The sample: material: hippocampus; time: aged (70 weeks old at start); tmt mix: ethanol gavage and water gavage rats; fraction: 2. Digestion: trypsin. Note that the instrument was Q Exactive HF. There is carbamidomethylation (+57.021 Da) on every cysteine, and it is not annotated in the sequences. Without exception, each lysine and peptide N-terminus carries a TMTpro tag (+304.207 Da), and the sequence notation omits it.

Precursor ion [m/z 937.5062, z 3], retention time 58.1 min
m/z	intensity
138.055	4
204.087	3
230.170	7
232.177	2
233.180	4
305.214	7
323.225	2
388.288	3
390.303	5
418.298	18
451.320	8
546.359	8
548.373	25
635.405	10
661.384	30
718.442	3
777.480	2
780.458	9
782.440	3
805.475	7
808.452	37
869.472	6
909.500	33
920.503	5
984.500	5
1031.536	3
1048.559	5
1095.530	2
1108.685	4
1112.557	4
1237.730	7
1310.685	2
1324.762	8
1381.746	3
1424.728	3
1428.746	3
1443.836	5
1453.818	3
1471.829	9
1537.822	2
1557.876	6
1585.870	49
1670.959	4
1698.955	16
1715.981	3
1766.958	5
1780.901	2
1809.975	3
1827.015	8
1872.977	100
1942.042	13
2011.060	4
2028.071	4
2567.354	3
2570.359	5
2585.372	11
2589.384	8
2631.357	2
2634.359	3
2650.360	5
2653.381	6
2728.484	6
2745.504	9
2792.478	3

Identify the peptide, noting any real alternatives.
LKEEESFNIQN[Deamidated]SM[Oxidation]SPK
Chance of being right: 99%
Competing matches: none

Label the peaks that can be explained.
305.21 (tag ion) | 390.30 (a1) | 418.30 (b1) | 451.32 (y1) | 548.37 (y2) | 635.41 (y3) | 718.44 (y4-CH4SO) | 782.44 (y4) | 805.48 (y5-CH4SO) | 869.47 (y5) | 920.50 (y6-CH4SO) | 984.50 (y6) | 1048.56 (y7-CH4SO) | 1095.53 (y7-NH3) | 1108.69 (b4) | 1112.56 (y7) | 1237.73 (b5) | 1324.76 (b6) | 1443.84 (a7) | 1453.82 (b7-H2O) | 1471.83 (b7) | 1557.88 (a8) | 1585.87 (b8) | 1670.96 (a9) | 1698.96 (b9) | 1809.98 (b10-NH3) | 1827.02 (b10) | 1942.04 (b11) | 2011.06 (b12-H2O)

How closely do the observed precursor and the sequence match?
By calculation the m/z is 937.5069, which means an error of -0.8 ppm.

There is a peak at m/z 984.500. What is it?
The signal at m/z 984.500 is annotated y6: the last 6 residues (NSMSPK), charge 1+.

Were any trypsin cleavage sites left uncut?
The enzyme failed to cut after K2, giving a count of 1.

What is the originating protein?
Chondroitin sulfate proteoglycan 5 (Cspg5, Q9ERQ6), residues 535 to 550.